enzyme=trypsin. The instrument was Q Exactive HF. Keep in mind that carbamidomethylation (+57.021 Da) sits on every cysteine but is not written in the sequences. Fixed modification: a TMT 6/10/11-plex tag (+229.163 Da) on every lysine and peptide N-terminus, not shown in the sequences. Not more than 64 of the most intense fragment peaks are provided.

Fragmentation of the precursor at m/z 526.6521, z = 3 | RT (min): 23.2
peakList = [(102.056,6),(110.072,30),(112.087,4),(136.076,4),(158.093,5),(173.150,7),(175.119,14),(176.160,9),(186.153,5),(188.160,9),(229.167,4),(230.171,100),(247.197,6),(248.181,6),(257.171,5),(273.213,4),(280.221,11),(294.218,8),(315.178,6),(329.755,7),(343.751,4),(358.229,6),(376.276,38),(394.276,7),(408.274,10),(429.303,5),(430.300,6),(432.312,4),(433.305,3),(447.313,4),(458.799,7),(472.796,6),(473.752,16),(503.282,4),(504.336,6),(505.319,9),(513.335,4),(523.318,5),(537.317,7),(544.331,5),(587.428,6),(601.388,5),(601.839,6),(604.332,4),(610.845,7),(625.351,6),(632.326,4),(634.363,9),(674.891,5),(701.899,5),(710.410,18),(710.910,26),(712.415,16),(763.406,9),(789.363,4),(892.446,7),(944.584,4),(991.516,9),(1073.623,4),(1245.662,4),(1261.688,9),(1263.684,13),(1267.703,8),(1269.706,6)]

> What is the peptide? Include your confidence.
KVEEEEK, probability 99%

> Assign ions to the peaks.
102.056 imm E, 230.171 cleaved tag, 294.218 b1^2+, 343.751 b2^2+, 376.276 y1, 408.274 b3^2+, 472.796 b4^2+, 505.319 y2, 537.317 b5^2+, 587.428 b1, 601.839 b6^2+, 634.363 y3, 763.406 y4, 892.446 y5, 944.584 b4, 991.516 y6, 1073.623 b5

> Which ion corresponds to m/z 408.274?
The peak at m/z 408.274 is b3^2+: the first 3 residues (KVE), charge 2+.

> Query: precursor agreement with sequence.
That is an error of +4.0 ppm, since the calculated m/z is 526.6500.

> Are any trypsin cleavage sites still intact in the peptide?
The number of missed sites is 1: after K1.

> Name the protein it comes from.
GRB10-interacting GYF protein 2 (Gigyf2, Q6Y7W8), residues 1120 to 1126.